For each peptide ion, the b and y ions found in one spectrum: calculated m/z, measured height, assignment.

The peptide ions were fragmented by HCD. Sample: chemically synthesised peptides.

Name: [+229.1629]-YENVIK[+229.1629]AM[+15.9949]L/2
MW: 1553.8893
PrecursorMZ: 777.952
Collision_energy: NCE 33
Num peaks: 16
132.102 1 y1
279.137 3 y2
350.174 2 y3
393.234 44 b1
522.276 48 b2
603.368 100 b6++
636.319 28 b3
638.887 95 b7++
712.405 41 b8++
735.387 51 b4
820.516 25 y5
848.472 41 b5
919.585 5 y6
1033.628 12 y7
1162.670 8 y8
1205.729 3 b6

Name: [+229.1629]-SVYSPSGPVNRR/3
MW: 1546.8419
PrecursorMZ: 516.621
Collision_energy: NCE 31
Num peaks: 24
166.114 2 y2++
175.119 28 y1
223.135 1 y3++
317.202 12 b1
321.196 12 y5++
331.220 1 y2
349.706 14 y6++
416.271 37 b2
441.749 24 y8++
445.263 4 y3
485.265 7 y9++
544.331 2 y4
566.797 10 y10++
579.334 60 b3
616.331 11 y11++
641.384 8 y5
666.366 100 b4
687.372 27 b11++
785.438 6 y7
850.451 10 b6
882.490 6 y8
907.472 11 b7
969.522 2 y9
1217.636 2 b10

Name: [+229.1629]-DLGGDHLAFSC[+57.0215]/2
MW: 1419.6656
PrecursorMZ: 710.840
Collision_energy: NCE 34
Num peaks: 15
179.048 10 y1
266.081 14 y2
345.197 4 b1
412.709 100 b6++
413.149 2 y3
458.281 2 b2
469.251 29 b7++
504.769 29 b8++
515.303 1 b3
572.324 2 b4
578.303 3 b9++
687.351 46 b5
824.410 13 b6
937.494 2 b7
1008.531 1 b8

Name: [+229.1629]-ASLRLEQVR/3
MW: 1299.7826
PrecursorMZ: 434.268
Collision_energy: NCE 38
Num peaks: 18
175.119 100 y1
274.187 14 y2
301.207 20 b1
322.690 2 y5++
329.216 39 b4++
385.758 8 b5++
388.239 67 b2
400.741 4 y6++
402.246 37 y3
450.279 65 b6++
457.283 6 y7++
500.799 25 y8++
501.323 25 b3
514.309 46 b7++
531.289 32 y4
563.843 13 b8++
644.373 28 y5
1027.610 1 b7